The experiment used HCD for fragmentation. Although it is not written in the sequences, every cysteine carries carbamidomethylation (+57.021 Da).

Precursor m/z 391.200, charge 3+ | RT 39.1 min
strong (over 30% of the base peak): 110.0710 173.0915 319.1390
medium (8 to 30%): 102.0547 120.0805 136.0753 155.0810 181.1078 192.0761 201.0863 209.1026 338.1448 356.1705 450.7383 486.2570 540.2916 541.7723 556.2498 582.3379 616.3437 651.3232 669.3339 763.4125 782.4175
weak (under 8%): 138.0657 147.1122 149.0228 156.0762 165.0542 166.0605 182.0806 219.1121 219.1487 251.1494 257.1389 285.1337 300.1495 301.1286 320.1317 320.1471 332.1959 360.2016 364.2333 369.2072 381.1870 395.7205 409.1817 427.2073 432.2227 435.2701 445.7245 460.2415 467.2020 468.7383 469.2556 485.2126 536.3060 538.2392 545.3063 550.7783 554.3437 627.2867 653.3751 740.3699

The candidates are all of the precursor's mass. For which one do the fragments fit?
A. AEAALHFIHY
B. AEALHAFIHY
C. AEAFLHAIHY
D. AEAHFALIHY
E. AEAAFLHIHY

AEAHFALIHY, option D.

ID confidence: 0.99
Annotation:
y1: 182.0806
y2: 319.1390
y3: 432.2227
y4: 545.3063
y5: 616.3437
y6: 763.4125
y7++: 450.7383
y8++: 486.2570
y9++: 550.7783
b2: 201.0863
b4: 409.1817
b5: 556.2498
b6: 627.2867
b7: 740.3699
y2-H2O: 301.1286
y9-H2O++: 541.7723
b5-H2O: 538.2392
a2: 173.0915
a4: 381.1870
internal AH-CO: 181.1078
internal AH: 209.1026
internal FA: 219.1121
internal IH: 251.1494
internal HF-CO: 257.1389
internal HF: 285.1337
internal EAH-H2O: 320.1317
internal FAL: 332.1959
internal EAH: 338.1448
internal AHF: 356.1705
internal LIH: 364.2333
internal AHFA: 427.2073
internal ALIH: 435.2701
internal HFAL: 469.2556
internal EAHF: 485.2126
imm E: 102.0547
imm H: 110.0710
imm F: 120.0805
imm Y: 136.0753